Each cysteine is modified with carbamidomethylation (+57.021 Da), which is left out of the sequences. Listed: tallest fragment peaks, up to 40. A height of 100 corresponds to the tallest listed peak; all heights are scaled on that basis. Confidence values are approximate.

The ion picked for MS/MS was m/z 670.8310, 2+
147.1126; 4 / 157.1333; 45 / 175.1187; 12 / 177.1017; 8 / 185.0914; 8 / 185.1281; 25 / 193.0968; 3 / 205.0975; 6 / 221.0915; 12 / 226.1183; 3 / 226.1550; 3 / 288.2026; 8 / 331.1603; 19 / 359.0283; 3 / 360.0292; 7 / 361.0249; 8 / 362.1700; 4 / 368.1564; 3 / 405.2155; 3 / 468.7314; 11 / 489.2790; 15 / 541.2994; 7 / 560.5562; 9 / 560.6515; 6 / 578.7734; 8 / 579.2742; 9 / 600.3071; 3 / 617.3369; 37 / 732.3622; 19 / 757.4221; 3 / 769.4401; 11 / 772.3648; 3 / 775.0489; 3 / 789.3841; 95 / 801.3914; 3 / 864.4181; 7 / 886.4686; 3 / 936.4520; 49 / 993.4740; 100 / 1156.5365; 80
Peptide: AIYGFGDQSNLR, probability 99%
Calculated monoisotopic mass: 1339.6521 Da
Explained intensity: 83%
Bond coverage: 9 of 11
Species: Homo sapiens
Measured neutral mass: 1339.647 Da
Order not fixed by the main ion series: A1-I2, S9-N10
Peak labels:
147.1126; 4 unassigned / 157.1333; 45 a2 / 175.1187; 12 y1 / 177.1017; 8 int(GF-CO) / 185.0914; 8 unassigned / 185.1281; 25 b2 / 193.0968; 3 int(YG-CO) / 205.0975; 6 int(GF) / 221.0915; 12 int(YG) / 226.1183; 3 unassigned / 226.1550; 3 unassigned / 288.2026; 8 y2 / 331.1603; 19 unassigned / 359.0283; 3 unassigned / 360.0292; 7 unassigned / 361.0249; 8 unassigned / 362.1700; 4 unassigned / 368.1564; 3 unassigned / 405.2155; 3 b4 / 468.7314; 11 y8^2 / 489.2790; 15 y4 / 541.2994; 7 unassigned / 560.5562; 9 unassigned / 560.6515; 6 unassigned / 578.7734; 8 y10^2 / 579.2742; 9 y10^2 iso1 / 600.3071; 3 y5-NH3 / 617.3369; 37 y5 / 732.3622; 19 y6 / 757.4221; 3 unassigned / 769.4401; 11 unassigned / 772.3648; 3 y7-NH3 / 775.0489; 3 unassigned / 789.3841; 95 y7 / 801.3914; 3 unassigned / 864.4181; 7 unassigned / 886.4686; 3 unassigned / 936.4520; 49 y8 / 993.4740; 100 y9 / 1156.5365; 80 y10

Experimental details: Biological source: Homo sapiens. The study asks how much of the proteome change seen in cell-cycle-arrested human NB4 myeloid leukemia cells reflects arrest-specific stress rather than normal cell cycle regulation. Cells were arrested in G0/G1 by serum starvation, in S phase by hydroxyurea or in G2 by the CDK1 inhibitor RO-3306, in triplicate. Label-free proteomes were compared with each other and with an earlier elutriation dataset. Recorded for this sample: strain: NB4; material: cells; medium: RPMI-1640; method: label-free nanoLC-MS/MS, Q Exactive, Top10 HCD. The data were collected using HCD fragmentation.